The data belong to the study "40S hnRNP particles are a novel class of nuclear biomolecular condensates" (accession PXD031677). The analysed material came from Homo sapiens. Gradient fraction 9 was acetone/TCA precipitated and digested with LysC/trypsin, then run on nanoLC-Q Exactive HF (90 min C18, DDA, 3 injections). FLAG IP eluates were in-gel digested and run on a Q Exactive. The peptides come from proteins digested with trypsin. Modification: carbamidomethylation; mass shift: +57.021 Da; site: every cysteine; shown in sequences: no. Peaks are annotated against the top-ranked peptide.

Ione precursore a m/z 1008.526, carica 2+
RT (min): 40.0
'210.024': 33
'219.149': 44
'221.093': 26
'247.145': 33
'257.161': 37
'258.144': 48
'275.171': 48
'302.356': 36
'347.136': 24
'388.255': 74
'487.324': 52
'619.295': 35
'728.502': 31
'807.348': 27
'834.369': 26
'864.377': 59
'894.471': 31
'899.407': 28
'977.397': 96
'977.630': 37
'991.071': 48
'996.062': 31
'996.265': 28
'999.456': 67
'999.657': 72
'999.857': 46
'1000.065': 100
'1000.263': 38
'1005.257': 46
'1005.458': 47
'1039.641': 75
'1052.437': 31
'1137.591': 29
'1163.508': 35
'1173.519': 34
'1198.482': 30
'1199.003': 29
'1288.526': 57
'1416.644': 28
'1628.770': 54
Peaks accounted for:
219.149: a2
247.145: b2
257.161: y2-H2O
258.144: y2-NH3
275.171: y2
388.255: y3
487.324: y4
728.502: y6
977.397: b8
1039.641: y9
1173.519: b10
1416.644: b12
Top candidate: FVTFDDHDPVDKIVLQK
How sure: very high
Modified residues: none | Molecular formula: C93H142N22O28 | Calculated mass: 2015.0364 Da | Share of listed intensity explained: 34% | Protein's organism: Homo sapiens | Precursor neutral mass: 2015.037 Da | Cleavage: one end was not made by the enzyme | Residues the ladder does not order: F1-V2, T3-D8, P9-V10, Q16-K17